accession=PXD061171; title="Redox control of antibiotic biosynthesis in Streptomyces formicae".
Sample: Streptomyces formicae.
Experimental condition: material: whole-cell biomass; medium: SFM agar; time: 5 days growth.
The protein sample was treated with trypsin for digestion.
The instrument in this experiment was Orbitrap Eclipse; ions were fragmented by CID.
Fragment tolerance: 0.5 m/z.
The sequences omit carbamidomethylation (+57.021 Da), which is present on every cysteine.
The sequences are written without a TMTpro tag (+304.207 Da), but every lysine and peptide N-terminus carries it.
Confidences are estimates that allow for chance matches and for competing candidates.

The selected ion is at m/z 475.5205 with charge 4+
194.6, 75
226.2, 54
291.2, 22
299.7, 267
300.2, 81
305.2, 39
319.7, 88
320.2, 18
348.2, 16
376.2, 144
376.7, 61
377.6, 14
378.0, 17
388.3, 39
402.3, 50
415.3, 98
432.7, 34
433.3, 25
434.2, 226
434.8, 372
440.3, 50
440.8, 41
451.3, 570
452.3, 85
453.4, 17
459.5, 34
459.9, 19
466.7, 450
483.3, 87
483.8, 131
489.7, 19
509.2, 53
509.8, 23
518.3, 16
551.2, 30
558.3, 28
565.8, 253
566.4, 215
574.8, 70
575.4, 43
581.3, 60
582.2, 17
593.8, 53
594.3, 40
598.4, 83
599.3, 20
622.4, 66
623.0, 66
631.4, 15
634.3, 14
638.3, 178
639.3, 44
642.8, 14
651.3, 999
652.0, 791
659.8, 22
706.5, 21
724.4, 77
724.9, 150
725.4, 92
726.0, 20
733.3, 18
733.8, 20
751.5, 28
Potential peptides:
1. EFGLLHNADFK: very high
Modifications: only the fixed ones
Formula: C76[13C]14H137N17[15N]4O23
Monoisotopic mass: 1898.0547 Da
Mass error: -1.0 ppm
Intensity explained: 46%
Bonds covered: 8 of 10
Protein: cAMP-binding proteins-catabolite gene activator and regulatory subunit of cAMP-dependent protein kinase (KY5_0683, A0A291Q1T7)
Protein's organism: Streptomyces formicae
Observed mass: 1898.053 Da
Order not shown by the fragments: L5-N7
Matched peaks: y(2)++ (299.7); b(3)++ (319.7); b(4)++ (376.2); b(1) (434.2); y(1) (451.3); y(1) iso1 (452.3); b(7)++ (558.3); y(7)-H2O++ (565.8); y(7)++ (574.8); b(8)++ (593.8); y(2) (598.4); y(2) iso1 (599.3); b(3) (638.3); b(3) iso1 (639.3); b(9)++ (651.3); y(9)++ (659.8); b(4) (751.5)